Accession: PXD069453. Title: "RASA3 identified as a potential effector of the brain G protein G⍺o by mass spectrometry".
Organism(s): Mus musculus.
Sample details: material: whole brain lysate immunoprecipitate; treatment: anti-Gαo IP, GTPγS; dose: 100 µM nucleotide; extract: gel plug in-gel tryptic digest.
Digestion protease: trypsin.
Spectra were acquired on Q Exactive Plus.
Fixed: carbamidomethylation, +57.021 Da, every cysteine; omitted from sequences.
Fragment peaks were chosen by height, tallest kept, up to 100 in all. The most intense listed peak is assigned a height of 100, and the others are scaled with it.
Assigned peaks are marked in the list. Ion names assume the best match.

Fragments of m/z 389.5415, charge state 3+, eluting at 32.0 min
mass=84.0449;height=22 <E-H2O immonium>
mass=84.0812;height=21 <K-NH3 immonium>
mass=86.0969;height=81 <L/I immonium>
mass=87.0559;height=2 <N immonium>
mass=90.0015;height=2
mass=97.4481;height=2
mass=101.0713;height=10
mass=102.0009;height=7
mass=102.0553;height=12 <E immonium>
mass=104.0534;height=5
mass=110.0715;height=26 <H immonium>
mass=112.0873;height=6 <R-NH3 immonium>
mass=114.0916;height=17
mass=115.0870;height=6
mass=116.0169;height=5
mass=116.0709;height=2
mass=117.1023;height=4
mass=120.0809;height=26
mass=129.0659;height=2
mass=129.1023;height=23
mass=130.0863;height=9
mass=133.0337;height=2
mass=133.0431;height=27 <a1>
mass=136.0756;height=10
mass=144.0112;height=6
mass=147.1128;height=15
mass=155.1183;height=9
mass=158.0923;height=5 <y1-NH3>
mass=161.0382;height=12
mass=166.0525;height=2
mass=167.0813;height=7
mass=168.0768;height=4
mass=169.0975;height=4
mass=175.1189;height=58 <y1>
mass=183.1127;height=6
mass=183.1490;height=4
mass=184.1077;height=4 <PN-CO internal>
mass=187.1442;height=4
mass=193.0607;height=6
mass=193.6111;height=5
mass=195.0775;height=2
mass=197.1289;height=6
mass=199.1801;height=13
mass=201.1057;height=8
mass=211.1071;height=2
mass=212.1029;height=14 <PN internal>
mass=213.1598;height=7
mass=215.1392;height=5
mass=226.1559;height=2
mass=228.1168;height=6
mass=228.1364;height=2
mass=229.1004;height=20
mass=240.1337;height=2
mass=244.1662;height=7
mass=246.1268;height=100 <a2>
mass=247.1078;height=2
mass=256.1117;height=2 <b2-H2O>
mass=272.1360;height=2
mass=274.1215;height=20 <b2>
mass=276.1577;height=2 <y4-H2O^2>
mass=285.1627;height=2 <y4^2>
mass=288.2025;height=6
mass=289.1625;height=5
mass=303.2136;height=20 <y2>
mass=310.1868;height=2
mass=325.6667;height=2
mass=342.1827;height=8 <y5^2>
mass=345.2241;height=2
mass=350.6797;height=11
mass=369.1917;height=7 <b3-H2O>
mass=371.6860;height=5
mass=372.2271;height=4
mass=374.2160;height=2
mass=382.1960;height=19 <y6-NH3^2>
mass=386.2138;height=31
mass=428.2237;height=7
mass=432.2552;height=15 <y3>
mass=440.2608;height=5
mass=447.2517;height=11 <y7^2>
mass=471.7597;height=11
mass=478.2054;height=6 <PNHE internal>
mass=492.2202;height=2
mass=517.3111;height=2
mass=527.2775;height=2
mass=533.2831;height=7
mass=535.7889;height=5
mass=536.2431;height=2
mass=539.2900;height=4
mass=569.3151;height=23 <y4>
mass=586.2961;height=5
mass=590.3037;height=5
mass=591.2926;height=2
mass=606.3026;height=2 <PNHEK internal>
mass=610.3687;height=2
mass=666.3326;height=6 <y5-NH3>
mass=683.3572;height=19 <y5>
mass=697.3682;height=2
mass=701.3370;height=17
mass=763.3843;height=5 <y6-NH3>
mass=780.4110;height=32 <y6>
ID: CIIPNHEKR (very strong)
Modifications: only the fixed ones
Elemental formula: C49H83N17O14S
Theoretical neutral mass: 1165.6026 Da
Intensity explained: 56%
Bonds covered: 7 of 8
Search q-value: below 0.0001